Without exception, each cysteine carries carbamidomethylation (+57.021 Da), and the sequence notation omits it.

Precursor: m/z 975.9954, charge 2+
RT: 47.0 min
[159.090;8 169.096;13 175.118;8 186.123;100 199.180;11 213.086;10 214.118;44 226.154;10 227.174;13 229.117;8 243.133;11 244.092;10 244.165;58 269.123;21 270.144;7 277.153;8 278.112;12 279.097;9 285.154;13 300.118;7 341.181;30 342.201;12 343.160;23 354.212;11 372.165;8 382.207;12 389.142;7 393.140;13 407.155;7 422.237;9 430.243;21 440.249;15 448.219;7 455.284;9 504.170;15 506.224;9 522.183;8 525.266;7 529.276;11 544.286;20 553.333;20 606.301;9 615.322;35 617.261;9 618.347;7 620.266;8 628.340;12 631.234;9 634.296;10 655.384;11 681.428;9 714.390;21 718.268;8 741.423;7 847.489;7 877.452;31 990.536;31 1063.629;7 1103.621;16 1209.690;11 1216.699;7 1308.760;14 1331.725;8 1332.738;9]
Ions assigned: 159.090 (immonium W); 186.123 (a2); 199.180 (LL-CO internal); 214.118 (b2); 226.154 (y2-H2O); 227.174 (LL internal); 229.117 (VE internal); 244.092 (EN internal); 244.165 (y2); 277.153 (LY internal); 278.112 (NY internal); 279.097 (YD internal); 285.154 (VAN internal); 342.201 (DLL internal); 343.160 (b3); 372.165 (ANW internal); 389.142 (ENY-H2O internal); 393.140 (NYD internal); 407.155 (ENY internal); 430.243 (y3); 448.219 (YVAN internal); 455.284 (DLLL internal); 506.224 (VENY internal); 522.183 (ENYD internal); 544.286 (y4); 615.322 (y5); 620.266 (b5); 714.390 (y6); 718.268 (b6-NH3); 877.452 (y7); 990.536 (y8); 1103.621 (y9); 1216.699 (y10); 1331.725 (y11); 1332.738 (y11 isotope)
Peptide: NVENYDLLLYVANWPK
How sure: very strong
Alternatives: none
Formula: C92H135N21O26 | Matched intensity: 65% | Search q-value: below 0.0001 | Taxon: Flavobacterium johnsoniae | Precursor neutral mass: 1949.976 Da

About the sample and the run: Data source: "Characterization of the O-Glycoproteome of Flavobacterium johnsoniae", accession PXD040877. Sample origin: Flavobacterium johnsoniae UW101. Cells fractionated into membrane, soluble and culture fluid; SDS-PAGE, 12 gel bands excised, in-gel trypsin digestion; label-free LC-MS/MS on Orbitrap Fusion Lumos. Conditions of this sample: strain: UW101; material: soluble fraction; extract: SDS-PAGE gel bands, trypsin digest. Digestion was done with trypsin. Source instrument: Orbitrap Fusion Lumos.